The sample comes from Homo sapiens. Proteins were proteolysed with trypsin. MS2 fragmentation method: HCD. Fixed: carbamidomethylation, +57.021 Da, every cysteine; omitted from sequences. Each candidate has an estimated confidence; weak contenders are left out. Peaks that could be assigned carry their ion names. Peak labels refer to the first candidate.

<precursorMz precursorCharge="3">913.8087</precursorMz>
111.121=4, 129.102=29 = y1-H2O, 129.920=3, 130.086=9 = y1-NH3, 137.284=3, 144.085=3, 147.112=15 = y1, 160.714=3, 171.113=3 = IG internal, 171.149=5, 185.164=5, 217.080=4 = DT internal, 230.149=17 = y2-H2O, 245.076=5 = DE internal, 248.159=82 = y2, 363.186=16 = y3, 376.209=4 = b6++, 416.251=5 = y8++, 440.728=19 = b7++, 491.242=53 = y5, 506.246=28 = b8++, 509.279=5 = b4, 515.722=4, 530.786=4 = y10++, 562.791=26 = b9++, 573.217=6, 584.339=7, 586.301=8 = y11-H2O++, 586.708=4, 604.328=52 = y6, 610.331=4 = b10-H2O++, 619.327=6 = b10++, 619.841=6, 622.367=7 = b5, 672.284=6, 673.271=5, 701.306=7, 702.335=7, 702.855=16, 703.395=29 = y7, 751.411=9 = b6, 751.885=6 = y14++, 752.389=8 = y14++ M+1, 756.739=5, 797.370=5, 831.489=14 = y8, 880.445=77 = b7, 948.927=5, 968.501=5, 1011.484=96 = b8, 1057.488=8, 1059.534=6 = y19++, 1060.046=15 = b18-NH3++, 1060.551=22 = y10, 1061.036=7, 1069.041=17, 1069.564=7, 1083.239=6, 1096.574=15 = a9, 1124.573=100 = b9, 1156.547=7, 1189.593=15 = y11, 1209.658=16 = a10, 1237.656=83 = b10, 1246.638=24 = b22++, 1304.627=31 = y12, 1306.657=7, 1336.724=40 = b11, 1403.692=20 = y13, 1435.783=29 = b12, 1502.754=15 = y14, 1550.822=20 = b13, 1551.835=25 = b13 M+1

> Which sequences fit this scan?
[Gln->pyro-Glu]-QLQRLEEMLIVVDENDKVIGADTK, probability 99%

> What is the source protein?
Isopentenyl-diphosphate delta-isomerase 2 (IDI2, Q9BXS1), residues 13 to 36.

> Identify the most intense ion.
Assignment for m/z 1124.573: b9, i.e. the first 9 residues (QLQRLEEML), charge 1+.

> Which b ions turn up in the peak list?
b4, b5, b6, b7, b8, b9, b10, b11, b12, b13 and b22.

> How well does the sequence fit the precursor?
The expected m/z is 913.8126, making the error -4.3 ppm.